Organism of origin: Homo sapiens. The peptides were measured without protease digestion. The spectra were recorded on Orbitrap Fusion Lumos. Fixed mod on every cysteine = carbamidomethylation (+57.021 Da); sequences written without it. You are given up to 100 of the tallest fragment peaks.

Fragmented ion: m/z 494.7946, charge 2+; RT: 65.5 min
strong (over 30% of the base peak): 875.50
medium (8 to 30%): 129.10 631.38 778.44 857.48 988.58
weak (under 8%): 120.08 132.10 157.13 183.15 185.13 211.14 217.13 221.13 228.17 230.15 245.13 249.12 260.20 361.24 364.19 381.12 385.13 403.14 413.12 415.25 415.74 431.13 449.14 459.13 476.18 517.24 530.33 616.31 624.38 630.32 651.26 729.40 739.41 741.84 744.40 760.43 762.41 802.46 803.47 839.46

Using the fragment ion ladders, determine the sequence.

The precursor ion (m/z 494.7946, charge 2+) has a neutral mass of 987.575 Da.

y-ion series, C-terminus onward, starting at 19.018 (water plus a proton):
y1 132.10: +113.08 = L/I
y2 260.20: +128.10 = K
y? 530.33: +270.13 = a gap (could be N + R, in either order)
y? 631.38: +101.05 = T
y? 778.44: +147.06 = F
y? 875.50: +97.06 = P
Going from the last y ion to the whole peptide (MH+): 113.08 = L/I

b series (read from the N-terminus; start 1.007, a proton):
b2 211.14: +210.13 = a gap (could be L/I + P, in either order)
b? 630.32: +419.18 = residues not identified by this step
b? 729.40: +99.08 = V
b? 857.48: +128.08 = K
(MH+ - H2O) less the final b ion: 113.09 = L/I

b 630.32 plus y 530.33 differs from the neutral mass plus two protons by 171.06 = a gap (could be G + N, in either order)

So far the sequence reads LPFT<gap 171.06>VKL, with masses in place of the unread parts. I and L are not distinguished.

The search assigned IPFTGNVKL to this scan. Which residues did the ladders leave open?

171.06 Da is GN, whose residues add up to 171.064.
Total: 987.575 Da calculated, 987.575 Da from the precursor.

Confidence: almost certain
Fragment annotation:
mz,ion
132.10,y1+
260.20,y2+
530.33,y5+
631.38,y6+
778.44,y7+
875.50,y8+
211.14,b2+
630.32,b6+
729.40,b7+
857.48,b8+
760.43,y7-H2O+
183.15,a2+
988.58,p+
217.13,int. PF-CO
221.13,int. FT-CO
228.17,int. VK
245.13,int. PF
249.12,int. FT
517.24,int. PFTGN
616.31,int. PFTGNV
120.08,imm(F)